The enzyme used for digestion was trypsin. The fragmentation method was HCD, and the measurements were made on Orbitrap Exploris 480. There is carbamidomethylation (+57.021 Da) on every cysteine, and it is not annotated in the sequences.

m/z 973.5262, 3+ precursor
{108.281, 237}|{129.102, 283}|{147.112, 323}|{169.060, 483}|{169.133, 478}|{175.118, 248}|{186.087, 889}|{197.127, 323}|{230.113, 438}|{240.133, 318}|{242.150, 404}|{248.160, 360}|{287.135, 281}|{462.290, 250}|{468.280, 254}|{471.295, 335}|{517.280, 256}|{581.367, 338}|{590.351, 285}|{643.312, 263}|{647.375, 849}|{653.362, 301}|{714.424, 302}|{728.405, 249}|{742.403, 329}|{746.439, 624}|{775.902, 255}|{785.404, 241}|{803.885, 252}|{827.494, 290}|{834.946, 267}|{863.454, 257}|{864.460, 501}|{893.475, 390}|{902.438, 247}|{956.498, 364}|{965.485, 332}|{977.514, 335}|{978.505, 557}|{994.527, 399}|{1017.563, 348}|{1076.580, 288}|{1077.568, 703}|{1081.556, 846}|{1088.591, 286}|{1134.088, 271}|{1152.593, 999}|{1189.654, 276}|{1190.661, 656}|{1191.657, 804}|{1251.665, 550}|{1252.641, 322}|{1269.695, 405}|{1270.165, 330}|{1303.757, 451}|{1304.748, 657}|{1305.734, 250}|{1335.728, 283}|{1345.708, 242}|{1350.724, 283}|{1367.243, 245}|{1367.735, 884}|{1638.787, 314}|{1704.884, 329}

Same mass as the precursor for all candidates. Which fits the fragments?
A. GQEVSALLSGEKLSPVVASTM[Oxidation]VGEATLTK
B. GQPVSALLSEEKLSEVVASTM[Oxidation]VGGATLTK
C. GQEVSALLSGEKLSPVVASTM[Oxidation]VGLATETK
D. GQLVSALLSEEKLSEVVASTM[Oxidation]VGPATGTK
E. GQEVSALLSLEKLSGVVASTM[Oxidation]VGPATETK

Answer B: GQPVSALLSEEKLSEVVASTM[Oxidation]VGGATLTK. Matched b and y ion counts: 8 for A, 15 for B, 7 for C, 7 for D and 7 for E.

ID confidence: high
Peak assignments: 1152.59 -> y12, 186.09 -> b2, 647.38 -> y7, 1081.56 -> y11, 746.44 -> y8, 1251.67 -> y13, 169.06 -> b2-NH3, 230.11 -> internal-GAT, 994.53 -> y10, 893.48 -> y9, 248.16 -> y2, 1017.56 -> y11-CH4SO, 581.37 -> internal-PVSALL, 965.49 -> b10-NH3, 147.11 -> y1, 653.36 -> b7, 1088.59 -> y12-CH4SO, 590.35 -> y6, 1350.72 -> y14, 129.10 -> y1-H2O, 1335.73 -> b13-NH3, 287.14 -> internal-GGAT, 775.90 -> b15-H2O^2, 468.28 -> internal-PVSAL, 462.29 -> y4, 1367.24 -> y27^2